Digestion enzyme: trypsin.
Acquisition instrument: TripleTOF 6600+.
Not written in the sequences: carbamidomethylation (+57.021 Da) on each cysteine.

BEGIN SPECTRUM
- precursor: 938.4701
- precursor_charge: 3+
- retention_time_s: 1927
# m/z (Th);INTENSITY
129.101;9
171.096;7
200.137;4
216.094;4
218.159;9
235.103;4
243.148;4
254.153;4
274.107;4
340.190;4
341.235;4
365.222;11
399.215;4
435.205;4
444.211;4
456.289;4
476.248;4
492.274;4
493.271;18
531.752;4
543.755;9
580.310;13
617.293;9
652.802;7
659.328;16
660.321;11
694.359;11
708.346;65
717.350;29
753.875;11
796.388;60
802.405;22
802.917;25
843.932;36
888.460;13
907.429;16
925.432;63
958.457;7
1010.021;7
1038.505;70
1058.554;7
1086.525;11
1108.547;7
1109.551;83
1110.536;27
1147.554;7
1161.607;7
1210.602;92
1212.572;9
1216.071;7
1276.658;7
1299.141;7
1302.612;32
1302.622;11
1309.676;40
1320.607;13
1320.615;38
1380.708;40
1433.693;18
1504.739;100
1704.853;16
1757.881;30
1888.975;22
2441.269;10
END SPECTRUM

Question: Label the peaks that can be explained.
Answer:
365.22 y3+ +FAK
493.27 y4+ +Q
580.31 y5+ +S
796.39 y7+ +SE
925.43 y8+ +E
1038.51 y9+ +L
1109.55 y10+ +A
1210.60 y11+ +T
1309.68 y12+ +V
1380.71 y13+ +A
659.33 b6+
444.21 b8++ +PM
958.46 b9+ +A
1086.53 b10+ +Q
543.76 b10++
617.29 b11++ +F
1320.62 b12+ +S
1433.69 b13+ +I
717.35 b13++
1504.74 b14+ +A
802.41 b15++ +V
1704.85 b16+ +T
888.46 b17++ +A
1888.98 b18+ +L
129.10 y1-H2O+
476.25 y4-NH3+
907.43 y8-H2O+
435.21 b8-H2O++
1302.61 b12-H2O+
708.35 b13-H2O++
843.93 b16-H2O++
1757.88 b17-H2O+
1108.55 b21-H2O++
1216.07 b23-H2O++

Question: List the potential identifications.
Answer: SPSHLHPMAQFSIAVTALESESQFAK - 0.99

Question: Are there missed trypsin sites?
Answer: None.

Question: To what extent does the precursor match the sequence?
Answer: Theoretical m/z = 938.4691, thus error = +1.1 ppm.